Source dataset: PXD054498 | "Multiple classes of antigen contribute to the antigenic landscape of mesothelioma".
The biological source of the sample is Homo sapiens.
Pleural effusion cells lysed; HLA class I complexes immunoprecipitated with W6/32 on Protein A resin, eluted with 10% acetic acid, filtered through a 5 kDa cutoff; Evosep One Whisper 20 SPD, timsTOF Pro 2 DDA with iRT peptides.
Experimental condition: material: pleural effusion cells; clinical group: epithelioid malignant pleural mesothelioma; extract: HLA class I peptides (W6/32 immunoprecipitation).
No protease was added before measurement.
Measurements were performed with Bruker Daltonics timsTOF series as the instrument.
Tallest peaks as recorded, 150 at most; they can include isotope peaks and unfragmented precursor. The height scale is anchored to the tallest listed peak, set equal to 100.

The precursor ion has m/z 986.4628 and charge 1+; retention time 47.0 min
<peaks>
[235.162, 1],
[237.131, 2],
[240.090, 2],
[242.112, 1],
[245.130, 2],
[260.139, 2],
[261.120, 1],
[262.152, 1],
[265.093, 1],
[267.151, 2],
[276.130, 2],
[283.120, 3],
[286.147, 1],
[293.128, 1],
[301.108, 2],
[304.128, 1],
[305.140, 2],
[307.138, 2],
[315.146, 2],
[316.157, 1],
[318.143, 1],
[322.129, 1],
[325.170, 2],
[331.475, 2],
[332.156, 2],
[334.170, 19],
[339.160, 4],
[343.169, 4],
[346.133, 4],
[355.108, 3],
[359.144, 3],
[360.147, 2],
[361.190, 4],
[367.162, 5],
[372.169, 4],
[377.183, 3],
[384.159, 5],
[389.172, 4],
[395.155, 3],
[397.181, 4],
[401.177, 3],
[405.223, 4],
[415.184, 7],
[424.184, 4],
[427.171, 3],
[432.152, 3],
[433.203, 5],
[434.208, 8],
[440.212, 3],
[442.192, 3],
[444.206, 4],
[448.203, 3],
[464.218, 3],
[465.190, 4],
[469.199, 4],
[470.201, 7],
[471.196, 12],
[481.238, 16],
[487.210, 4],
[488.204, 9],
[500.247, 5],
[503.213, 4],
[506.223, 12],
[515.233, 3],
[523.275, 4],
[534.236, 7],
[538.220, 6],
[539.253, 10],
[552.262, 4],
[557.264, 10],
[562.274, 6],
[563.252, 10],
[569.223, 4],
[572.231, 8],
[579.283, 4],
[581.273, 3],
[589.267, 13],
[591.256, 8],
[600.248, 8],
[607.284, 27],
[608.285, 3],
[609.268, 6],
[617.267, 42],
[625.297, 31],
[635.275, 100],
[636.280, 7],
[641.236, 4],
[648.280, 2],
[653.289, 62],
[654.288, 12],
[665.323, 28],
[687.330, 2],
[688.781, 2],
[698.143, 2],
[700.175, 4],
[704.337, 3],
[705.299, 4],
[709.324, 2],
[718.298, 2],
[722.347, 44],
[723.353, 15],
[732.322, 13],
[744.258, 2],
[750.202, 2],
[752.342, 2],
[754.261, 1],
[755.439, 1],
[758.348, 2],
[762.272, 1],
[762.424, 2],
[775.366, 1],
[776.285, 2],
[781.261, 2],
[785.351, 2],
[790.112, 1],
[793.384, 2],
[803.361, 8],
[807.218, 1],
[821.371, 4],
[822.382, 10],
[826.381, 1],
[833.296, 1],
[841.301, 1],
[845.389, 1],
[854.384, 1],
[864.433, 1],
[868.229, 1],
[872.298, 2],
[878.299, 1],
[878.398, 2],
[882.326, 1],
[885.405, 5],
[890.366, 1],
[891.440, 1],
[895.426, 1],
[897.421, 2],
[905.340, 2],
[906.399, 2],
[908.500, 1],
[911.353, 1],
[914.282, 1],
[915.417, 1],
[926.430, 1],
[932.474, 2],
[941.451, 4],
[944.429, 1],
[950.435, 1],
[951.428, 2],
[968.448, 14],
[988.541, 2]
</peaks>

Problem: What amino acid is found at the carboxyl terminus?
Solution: F = phenylalanine.

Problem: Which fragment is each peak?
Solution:
242.112  int GPS
245.130  int FP
316.157  y3-H2O
318.143  int YGP
322.129  b3
332.156  int PSF
334.170  y3
389.172  int GPSF
401.177  b4-H2O
481.238  y4
488.204  b5-H2O
500.247  int PSFPA
506.223  b5
625.297  a6
635.275  b6-H2O
636.280  b6-H2O iso1
653.289  b6
654.288  b6 iso1
665.323  y6
704.337  y7-H2O
722.347  y7
723.353  y7 iso1
732.322  b7-H2O
793.384  a8
803.361  b8-H2O
821.371  b8
885.405  y8
968.448  parent-H2O

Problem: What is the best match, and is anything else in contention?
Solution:
- TYGPSFPAF (confidence 0.99)

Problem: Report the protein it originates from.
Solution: Ral GTPase-activating protein subunit beta (RALGAPB, Q86X10), residues 252 to 260.

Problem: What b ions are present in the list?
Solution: b3, b5, b6 and b8.

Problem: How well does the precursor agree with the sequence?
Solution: Using the theoretical m/z of 986.4618, one obtains an error of +1.0 ppm.

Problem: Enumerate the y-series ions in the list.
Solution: y3, y4, y6, y7 and y8.